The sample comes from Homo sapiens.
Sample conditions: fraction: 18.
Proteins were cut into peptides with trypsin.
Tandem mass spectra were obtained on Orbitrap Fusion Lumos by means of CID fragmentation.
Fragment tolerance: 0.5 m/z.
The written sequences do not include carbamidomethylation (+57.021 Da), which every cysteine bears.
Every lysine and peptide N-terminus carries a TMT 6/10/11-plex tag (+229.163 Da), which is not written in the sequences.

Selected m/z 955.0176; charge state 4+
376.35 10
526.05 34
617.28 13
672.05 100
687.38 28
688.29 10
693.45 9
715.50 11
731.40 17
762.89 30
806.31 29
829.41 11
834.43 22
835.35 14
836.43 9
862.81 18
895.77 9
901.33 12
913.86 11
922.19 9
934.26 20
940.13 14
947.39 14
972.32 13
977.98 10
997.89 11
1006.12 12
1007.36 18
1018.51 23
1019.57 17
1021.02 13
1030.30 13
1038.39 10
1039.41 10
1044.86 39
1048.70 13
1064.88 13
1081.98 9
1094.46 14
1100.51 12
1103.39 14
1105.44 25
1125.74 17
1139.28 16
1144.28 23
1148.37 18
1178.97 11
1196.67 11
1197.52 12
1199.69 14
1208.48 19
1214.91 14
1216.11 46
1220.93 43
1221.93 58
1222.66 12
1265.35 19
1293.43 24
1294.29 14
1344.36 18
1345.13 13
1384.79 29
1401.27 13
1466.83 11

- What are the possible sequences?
  NVEDFLALTGIESADKLLYTDRYPEEK
P(correct): 99%

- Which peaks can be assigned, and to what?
  y1 376.35 | y4 731.40 | y6(2+) 526.05 | y9(2+) 715.50 | y12(2+) 1007.36 | y13(2+) 1064.88 | y14(2+) 1100.51 | y16(2+) 1208.48 | y18(2+) 1293.43 | y18(3+) 862.81 | b4 687.38 | b5 834.43 | b6 947.39 | b7 1018.51 | b16(2+) 1081.98 | b4 13C 688.29 | b5 13C 835.35 | b7 13C 1019.57

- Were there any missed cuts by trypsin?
  The missed-cleavage count is 2, with no cut after K16 and R22.

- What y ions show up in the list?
  y1, y4, y6, y9, y12, y13, y14, y16 and y18.

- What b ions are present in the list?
  b4, b5, b6, b7 and b16.

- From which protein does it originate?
  Transcription termination factor 1 (TTF1, Q15361), residues 550 to 576.